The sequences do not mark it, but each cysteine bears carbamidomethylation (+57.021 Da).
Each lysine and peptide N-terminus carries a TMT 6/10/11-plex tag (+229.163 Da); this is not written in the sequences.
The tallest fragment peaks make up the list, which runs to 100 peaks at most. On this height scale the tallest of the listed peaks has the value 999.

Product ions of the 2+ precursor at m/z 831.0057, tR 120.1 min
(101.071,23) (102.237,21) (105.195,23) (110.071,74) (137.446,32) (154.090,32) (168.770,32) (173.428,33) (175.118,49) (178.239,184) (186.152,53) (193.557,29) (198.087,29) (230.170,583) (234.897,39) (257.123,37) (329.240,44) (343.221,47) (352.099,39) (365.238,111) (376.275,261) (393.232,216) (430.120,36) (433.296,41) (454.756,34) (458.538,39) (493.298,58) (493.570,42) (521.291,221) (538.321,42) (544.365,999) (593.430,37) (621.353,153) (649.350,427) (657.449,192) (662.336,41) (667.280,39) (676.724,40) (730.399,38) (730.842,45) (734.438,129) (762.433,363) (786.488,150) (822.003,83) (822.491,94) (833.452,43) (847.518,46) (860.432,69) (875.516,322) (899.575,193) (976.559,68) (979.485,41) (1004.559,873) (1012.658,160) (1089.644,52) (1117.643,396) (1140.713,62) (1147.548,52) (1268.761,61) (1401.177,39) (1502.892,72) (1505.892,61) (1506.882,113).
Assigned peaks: no ion series assigned
Interpretation: unknown

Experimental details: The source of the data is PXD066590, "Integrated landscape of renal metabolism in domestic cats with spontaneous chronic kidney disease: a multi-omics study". Species: Felis catus. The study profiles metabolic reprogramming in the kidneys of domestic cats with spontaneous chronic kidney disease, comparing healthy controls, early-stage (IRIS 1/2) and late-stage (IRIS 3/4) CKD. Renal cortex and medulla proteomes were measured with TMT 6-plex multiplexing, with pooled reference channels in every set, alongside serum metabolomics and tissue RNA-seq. Experimental condition: material: kidney medulla. Protease for the digest: trypsin. Recorded on Orbitrap Fusion Lumos.